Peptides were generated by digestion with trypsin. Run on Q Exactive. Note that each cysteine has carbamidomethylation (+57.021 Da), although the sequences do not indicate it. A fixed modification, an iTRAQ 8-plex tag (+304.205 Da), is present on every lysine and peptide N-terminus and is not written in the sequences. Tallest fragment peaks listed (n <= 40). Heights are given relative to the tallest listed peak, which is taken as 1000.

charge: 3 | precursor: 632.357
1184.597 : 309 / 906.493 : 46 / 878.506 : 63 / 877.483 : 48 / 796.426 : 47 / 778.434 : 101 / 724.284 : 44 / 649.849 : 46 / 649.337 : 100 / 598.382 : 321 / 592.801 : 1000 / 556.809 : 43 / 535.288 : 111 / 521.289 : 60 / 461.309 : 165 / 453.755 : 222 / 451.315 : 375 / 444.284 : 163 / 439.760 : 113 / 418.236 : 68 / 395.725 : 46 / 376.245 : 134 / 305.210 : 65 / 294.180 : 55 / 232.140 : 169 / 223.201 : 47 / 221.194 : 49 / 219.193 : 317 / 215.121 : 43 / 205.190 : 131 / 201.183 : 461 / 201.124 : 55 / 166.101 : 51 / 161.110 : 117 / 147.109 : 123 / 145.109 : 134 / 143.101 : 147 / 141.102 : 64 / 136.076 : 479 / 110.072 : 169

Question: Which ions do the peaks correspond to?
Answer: 451.315: y1, 598.382: y2, 461.309: b1, 778.434: b4, 418.236: b5 2+, 906.493: b6, 453.755: b6 2+, 535.288: b7 2+, 1184.597: b8, 592.801: b8 2+, 649.337: b9 2+, 878.506: a6, 136.076: Y immonium, 305.210: cleaved tag

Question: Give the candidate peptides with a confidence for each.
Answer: RPGYGAYDIFK [99%]

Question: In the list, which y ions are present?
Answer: y1 and y2.

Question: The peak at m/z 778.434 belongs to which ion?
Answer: m/z 778.434 corresponds to b4, i.e. the first 4 residues (RPGY), charge 1+.

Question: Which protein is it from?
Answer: Eukaryotic translation initiation factor 2 subunit 1 (X2J253), residues 144 to 154.